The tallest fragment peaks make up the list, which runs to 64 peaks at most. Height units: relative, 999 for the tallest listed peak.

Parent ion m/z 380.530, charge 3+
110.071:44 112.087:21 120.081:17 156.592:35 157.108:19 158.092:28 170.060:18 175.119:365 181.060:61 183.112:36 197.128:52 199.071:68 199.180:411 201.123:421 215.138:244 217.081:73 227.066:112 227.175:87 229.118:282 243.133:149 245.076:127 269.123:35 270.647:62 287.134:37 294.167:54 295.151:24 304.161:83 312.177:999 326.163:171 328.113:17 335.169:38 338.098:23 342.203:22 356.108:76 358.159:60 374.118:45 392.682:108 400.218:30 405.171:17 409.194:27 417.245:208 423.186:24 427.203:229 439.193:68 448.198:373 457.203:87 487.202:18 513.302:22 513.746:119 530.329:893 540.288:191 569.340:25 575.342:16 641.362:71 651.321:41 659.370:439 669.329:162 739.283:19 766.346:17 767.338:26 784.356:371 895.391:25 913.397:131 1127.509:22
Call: LLEDELDHR (99%)
Mods: none
Theoretical neutral mass: 1138.5619 Da
Intensity explained: 71%
Neutral mass: 1138.568 Da
Marked peaks: 312.177 y(2) | 201.123 internal LD-CO | 199.180 a(2) | 448.198 y(7)-H2O^2 | 784.356 y(6) | 175.119 y(1) | 229.118 internal LD | 215.138 internal LE-CO | 427.203 y(3) | 540.288 y(4) | 326.163 y(5)-H2O^2 | 669.329 y(5) | 243.133 internal LE | 913.397 y(7) | 245.076 internal ED | 513.746 y(8)^2 | 227.066 internal ED-H2O | 392.682 y(6)^2 | 457.203 y(7)^2 | 227.175 b(2) | 356.108 internal EDE-H2O | 217.081 internal ED-CO | 270.647 y(4)^2 | 358.159 internal LED | 294.167 y(2)-H2O | 374.118 internal EDE | 110.071 Imm-H | 651.321 y(5)-H2O | 335.169 y(5)^2 | 156.592 y(2)^2 | 158.092 y(1)-NH3 | 409.194 y(3)-H2O | 895.391 y(7)-H2O | 295.151 y(2)-NH3 | 112.087 Imm-R-NH3 | 157.108 y(1)-H2O | 487.202 internal LEDE | 766.346 y(6)-H2O

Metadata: The sample comes from Homo sapiens. The method of fragmentation was HCD.